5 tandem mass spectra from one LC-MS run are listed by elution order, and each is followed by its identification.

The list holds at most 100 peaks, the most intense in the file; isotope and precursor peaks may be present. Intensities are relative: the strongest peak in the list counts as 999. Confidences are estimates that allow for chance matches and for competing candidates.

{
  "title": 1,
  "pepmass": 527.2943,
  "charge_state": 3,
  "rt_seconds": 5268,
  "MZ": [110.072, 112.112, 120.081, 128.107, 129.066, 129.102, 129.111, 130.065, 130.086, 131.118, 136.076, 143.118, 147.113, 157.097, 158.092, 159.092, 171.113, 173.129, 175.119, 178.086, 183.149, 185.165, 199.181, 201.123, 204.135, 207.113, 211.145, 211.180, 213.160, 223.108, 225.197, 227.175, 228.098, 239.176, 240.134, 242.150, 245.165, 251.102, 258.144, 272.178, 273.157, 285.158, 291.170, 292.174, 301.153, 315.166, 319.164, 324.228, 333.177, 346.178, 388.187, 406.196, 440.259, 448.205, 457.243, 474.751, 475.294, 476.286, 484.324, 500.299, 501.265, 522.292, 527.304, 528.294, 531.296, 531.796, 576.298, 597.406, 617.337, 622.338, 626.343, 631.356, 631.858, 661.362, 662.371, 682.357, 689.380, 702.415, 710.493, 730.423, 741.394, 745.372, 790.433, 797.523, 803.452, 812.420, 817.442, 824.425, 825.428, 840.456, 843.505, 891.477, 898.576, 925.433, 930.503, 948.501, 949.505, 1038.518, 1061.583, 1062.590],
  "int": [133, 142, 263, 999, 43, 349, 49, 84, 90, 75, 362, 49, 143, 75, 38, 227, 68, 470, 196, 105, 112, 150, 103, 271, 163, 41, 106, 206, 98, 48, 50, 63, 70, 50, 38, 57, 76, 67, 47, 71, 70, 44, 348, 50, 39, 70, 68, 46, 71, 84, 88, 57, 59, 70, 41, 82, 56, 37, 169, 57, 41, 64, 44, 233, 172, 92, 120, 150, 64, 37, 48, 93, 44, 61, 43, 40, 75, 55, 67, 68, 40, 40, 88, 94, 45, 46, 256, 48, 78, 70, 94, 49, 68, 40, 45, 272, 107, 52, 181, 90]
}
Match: [+42.0106]-LYSILGTTLKDEGK 85%
Error: +6.7 ppm | Taxon: Homo sapiens | Measured neutral mass: 1578.861 Da
Matched peaks:
mz,ion
128.107,a1
136.076,imm Y
129.102,y1-H2O
291.170,a2
948.501,y9
1061.583,y10
531.296,y10²⁺
204.135,y2
147.113,y1
576.298,y5
949.505,y9 M+1
631.356,y12²⁺
531.796,y10²⁺ M+1
1062.590,y10 M+1
130.086,y1-NH3
388.187,b3-H2O
790.433,b7
474.751,y9²⁺
689.380,b6
333.177,y3
448.205,y4
315.166,y3-H2O
319.164,b2
522.292,y10-H2O²⁺
406.196,b3
292.174,a2 M+1
129.111,a1 M+1
891.477,b8
930.503,y9-H2O
631.858,y12²⁺ M+1
501.265,b4-H2O
301.153,b2-H2O

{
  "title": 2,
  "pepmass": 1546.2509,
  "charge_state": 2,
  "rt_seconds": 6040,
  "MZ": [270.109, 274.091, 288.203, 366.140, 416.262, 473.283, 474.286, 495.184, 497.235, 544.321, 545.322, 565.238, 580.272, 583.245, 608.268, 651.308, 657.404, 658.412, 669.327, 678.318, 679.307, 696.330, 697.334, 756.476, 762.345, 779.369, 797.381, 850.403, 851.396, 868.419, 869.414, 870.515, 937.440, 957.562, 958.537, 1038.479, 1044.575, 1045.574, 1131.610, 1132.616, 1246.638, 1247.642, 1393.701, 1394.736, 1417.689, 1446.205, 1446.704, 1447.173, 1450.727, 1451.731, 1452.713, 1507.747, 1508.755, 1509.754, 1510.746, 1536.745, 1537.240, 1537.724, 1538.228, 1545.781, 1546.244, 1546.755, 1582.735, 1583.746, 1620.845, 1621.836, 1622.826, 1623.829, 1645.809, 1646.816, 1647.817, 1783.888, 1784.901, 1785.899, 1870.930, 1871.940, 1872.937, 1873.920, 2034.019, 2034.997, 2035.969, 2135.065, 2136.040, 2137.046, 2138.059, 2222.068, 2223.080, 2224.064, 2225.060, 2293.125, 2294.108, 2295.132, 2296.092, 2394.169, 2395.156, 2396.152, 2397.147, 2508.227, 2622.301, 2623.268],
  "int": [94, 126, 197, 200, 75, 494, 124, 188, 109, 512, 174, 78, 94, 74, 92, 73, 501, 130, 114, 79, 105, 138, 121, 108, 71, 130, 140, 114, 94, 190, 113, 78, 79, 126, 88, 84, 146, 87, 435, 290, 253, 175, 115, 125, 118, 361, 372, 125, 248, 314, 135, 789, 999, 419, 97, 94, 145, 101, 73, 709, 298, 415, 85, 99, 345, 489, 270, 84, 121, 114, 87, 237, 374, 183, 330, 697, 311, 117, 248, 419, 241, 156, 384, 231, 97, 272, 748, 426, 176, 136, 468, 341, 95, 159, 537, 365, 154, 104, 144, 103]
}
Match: AQGPDGGLTASTYSYLGGFDSSSNVLAGQLR with an M+2 precursor 99%
Taxon: Homo sapiens | Measured neutral mass: 3090.487 Da (M+2 peak)
Matched peaks:
mz,ion
1508.755,y15 M+1
1507.747,y15
2223.080,y21 M+1
1871.940,y18 M+1
2395.156,y23 M+1
544.321,y5
657.404,y6
473.283,y4
1621.836,y16 M+1
1131.610,y11
1509.754,y15 M+2
1784.901,y17 M+1
2396.152,y23 M+2
1620.845,y16
1870.930,y18
1451.731,y14 M+1
1872.937,y18 M+2
1132.616,y11 M+1
2222.068,y21
1622.826,y16 M+2
1246.638,y12
2034.019,y19
1450.727,y14
1783.888,y17
288.203,y2
868.419,b10
1785.899,y17 M+2
1247.642,y12 M+1
545.322,y5 M+1
2394.169,y23
2135.065,y20
2397.147,y23 M+3
1044.575,y10
1537.240,precursor-NH3²⁺ M+1
797.381,b9
696.330,b8
2293.125,y22
779.369,b9-H2O
658.412,y6 M+1
957.562,y9
474.286,y4 M+1
697.334,b8 M+1
1393.701,y13
850.403,b10-H2O
756.476,y7
679.307,b8-NH3
1583.746,b16 M+1
1510.746,y15 M+3
1536.745,precursor-NH3²⁺
270.109,int. GPD
851.396,b10-NH3
1045.574,y10 M+1
1582.735,b16
1038.479,b12-H2O
1623.829,y16 M+3
678.318,b8-H2O
937.440,b11-H2O
565.238,b7-H2O
870.515,y8
416.262,y3
583.245,b7

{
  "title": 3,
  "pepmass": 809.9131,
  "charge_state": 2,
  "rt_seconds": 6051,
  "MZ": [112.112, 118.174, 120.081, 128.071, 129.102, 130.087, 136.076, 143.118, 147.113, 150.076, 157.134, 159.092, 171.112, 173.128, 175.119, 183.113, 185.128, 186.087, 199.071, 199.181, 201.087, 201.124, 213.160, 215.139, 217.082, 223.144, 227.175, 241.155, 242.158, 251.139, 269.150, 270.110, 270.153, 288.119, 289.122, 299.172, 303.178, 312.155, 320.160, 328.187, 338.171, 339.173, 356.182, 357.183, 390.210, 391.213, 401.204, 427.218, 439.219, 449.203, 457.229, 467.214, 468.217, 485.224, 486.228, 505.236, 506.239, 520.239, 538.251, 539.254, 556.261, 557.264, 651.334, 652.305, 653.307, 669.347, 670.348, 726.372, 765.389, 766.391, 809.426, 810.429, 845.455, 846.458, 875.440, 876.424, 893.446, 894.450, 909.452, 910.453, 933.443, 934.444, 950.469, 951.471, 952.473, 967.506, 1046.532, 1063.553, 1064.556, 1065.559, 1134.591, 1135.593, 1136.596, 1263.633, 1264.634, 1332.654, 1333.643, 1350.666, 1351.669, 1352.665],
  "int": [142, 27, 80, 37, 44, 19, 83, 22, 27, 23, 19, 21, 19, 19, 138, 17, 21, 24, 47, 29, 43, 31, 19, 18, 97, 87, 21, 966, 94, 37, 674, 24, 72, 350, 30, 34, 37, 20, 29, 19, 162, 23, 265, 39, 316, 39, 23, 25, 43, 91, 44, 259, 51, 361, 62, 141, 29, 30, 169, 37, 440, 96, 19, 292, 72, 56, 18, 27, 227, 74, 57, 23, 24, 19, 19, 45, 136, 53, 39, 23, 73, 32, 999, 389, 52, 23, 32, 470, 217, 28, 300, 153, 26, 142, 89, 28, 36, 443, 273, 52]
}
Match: [+26.0157]-ELSEALGQIFDSQR 90%
Error: +7.3 ppm | Taxon: Homo sapiens | Measured neutral mass: 1617.812 Da
Matched peaks:
mz,ion
950.469,y8
241.155,a2
269.150,b2
1063.553,y9
1350.666,y12
556.261,b5
951.471,y8 M+1
485.224,b4
288.119,int. SEA
390.210,y3
1134.591,y10
652.305,y5
1351.669,y12 M+1
356.182,b3
467.214,b4-H2O
765.389,y6
1064.556,y9 M+1
538.251,b5-H2O
338.171,b3-H2O
1135.593,y10 M+1
1263.633,y11
505.236,y4
175.119,y1
893.446,y7
217.082,int. SE
557.264,b5 M+1
242.158,a2 M+1
1264.634,y11 M+1
120.081,imm F
766.391,y6 M+1
933.443,y8-NH3
653.307,y5 M+1
270.153,b2 M+1
486.228,b4 M+1
669.347,b6
894.450,y7 M+1
1352.665,y12 M+2
952.473,y8 M+2
468.217,b4-H2O M+1
199.071,int. SE-H2O
876.424,y7-NH3
457.229,a4
201.087,int. EA
357.183,b3 M+1
391.213,y3 M+1
128.071,a1
539.254,b5-H2O M+1
251.139,b2-H2O
303.178,y2
1333.643,y12-NH3
299.172,int. LGQ
1046.532,y9-NH3
934.444,y8-NH3 M+1
201.124,int. LS
289.122,int. SEA M+1
506.239,y4 M+1
1065.559,y9 M+2
1332.654,y12-H2O
726.372,b7
1136.596,y10 M+2
186.087,int. GQ
270.110,int. SEA-H2O
967.506,b9
339.173,b3-H2O M+1
401.204,int. LSEA
143.118,int. LG-CO
185.128,int. AL
651.334,b6-H2O
328.187,a3
171.112,int. LG
875.440,y7-H2O
157.134,int. AL-CO
173.128,int. LS-CO
670.348,b6 M+1
183.113,int. LS-H2O

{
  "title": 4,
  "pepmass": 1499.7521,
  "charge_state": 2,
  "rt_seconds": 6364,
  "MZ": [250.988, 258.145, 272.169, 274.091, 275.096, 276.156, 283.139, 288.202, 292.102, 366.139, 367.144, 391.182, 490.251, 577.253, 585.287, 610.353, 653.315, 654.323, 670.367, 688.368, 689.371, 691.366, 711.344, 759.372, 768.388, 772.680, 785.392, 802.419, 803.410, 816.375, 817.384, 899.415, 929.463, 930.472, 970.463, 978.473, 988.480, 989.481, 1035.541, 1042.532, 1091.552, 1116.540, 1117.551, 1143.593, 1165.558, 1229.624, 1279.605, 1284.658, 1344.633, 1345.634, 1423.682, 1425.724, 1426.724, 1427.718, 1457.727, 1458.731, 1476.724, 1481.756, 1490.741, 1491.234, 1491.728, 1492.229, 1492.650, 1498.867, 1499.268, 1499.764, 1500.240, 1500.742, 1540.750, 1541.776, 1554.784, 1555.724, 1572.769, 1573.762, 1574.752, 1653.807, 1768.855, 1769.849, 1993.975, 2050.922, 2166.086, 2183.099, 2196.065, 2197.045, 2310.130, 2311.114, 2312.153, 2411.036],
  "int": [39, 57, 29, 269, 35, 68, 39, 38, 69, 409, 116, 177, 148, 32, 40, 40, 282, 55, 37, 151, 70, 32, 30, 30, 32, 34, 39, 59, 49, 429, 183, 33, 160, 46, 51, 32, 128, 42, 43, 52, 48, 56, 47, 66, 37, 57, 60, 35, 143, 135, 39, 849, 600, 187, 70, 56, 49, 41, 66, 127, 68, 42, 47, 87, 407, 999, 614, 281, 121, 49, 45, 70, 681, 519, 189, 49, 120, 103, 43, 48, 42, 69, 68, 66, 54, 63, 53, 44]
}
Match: KMDLTVNGEQLDLDPGQTLIYYVDEK with an M+1 precursor 99%
Taxon: Homo sapiens | Measured neutral mass: 2997.490 Da (M+1 peak)
Matched peaks:
mz,ion
1425.724,y12
1572.769,b14
1426.724,y12 M+1
1573.762,b14 M+1
816.375,y6
653.315,y5
1574.752,b14 M+2
1427.718,y12 M+2
817.384,y6 M+1
391.182,y3
929.463,y7
688.368,b6
490.251,y4
1344.633,b12
1345.634,b12 M+1
988.480,b9
1491.234,precursor-NH3²⁺ M+1
1540.750,y13
1768.855,y15
1769.849,y15 M+1
1555.724,b14-NH3
1457.727,b13
689.371,b6 M+1
2196.065,y19
1491.728,precursor-NH3²⁺ M+2
276.156,y2
1143.593,y9
1490.741,precursor-NH3²⁺
2311.114,y20 M+1
802.419,b7
258.145,y2-H2O
1229.624,b11
1116.540,b10
1458.731,b13 M+1
654.323,y5 M+1
2310.130,y20
1042.532,y8
970.463,b9-H2O
1653.807,y14
1091.552,b20²⁺
1117.551,b10 M+1
930.472,y7 M+1
989.481,b9 M+1
1492.229,precursor-NH3²⁺ M+3
610.353,int. PGQTLI
785.392,b7-NH3
283.139,int. PGQ
670.367,b6-H2O
978.473,b18²⁺

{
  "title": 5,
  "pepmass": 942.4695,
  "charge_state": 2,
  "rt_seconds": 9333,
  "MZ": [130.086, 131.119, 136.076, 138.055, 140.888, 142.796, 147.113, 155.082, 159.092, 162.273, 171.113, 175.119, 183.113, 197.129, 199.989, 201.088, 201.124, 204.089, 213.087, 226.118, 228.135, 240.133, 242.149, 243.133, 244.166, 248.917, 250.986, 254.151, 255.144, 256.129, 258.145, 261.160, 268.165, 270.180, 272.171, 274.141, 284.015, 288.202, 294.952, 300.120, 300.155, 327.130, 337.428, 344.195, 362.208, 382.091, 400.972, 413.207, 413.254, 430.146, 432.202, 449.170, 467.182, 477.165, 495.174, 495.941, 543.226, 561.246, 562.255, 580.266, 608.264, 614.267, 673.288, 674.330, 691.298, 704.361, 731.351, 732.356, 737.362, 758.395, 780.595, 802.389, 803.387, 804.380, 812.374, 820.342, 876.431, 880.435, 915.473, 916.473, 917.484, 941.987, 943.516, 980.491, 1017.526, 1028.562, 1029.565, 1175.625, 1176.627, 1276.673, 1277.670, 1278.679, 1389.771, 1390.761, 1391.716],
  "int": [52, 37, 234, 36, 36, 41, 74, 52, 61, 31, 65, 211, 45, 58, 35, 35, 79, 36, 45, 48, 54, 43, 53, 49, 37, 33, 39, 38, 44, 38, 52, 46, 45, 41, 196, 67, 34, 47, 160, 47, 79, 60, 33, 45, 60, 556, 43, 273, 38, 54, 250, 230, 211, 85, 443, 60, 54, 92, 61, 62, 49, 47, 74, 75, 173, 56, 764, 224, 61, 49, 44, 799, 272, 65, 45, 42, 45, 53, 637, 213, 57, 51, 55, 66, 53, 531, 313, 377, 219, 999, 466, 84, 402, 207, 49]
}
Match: ETC[+47.9847]LITFLLAGIEC[+57.0215]PR 90%
Error: +4.0 ppm | Taxon: Homo sapiens | Measured neutral mass: 1882.924 Da
Matched peaks:
mz,ion
1276.673,y11
802.389,y7
731.351,y6
915.473,y8
382.091,b3
1028.562,y9
1277.670,y11 M+1
495.174,b4
1175.625,y10
1029.565,y9 M+1
803.387,y7 M+1
432.202,y3
732.356,y6 M+1
1176.627,y10 M+1
916.473,y8 M+1
467.182,a4
175.119,y1
272.171,y2
691.298,b6-H2O
561.246,y4
477.165,b4-H2O
1278.679,y11 M+2
300.155,int. GIE
674.330,y5
171.113,int. GI
580.266,a5
362.208,int. ITF
917.484,y8 M+2
242.149,int. LAG
243.133,int. IE
608.264,b5
261.160,int. FL
213.087,b2-H2O
344.195,int. ITF-H2O
255.144,y2-NH3

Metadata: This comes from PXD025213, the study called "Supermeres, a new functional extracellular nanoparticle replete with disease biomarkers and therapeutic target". Sampled organism(s): Homo sapiens. The sample was digested using trypsin. Mass spectrometer Q Exactive Plus, fragmentation HCD.